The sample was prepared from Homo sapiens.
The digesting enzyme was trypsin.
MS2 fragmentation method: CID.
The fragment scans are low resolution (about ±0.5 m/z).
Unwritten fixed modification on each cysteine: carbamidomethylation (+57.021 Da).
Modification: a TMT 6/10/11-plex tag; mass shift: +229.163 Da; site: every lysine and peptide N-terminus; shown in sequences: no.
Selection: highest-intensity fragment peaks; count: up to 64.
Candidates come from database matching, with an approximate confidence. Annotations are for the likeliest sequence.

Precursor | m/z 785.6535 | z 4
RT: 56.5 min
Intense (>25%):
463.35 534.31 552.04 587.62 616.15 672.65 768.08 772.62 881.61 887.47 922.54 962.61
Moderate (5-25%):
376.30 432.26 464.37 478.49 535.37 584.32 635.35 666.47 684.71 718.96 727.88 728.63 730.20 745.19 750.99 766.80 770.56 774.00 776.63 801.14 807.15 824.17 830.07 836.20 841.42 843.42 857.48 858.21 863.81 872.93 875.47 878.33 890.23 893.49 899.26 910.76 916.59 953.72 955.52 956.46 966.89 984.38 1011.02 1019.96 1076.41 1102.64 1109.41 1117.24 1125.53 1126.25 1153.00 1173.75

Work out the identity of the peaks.
y1: 376.30
y2: 463.35
y3: 534.31
y4: 635.35
y13^2: 727.88
y15^2: 841.42
y16^2: 899.26
y18^2: 984.38
b4: 584.32
b7^2: 478.49
b8: 1102.64
b8^2: 552.04
b9: 1173.75
b14^2: 843.42
b15^2: 887.47
b7 or y17^2: 955.52
y2 M+1: 464.37
y3 M+1: 535.37

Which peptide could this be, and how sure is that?
ALGLDQQFAGLDLNSSDNQSGGSTASK
Reliability: 0.99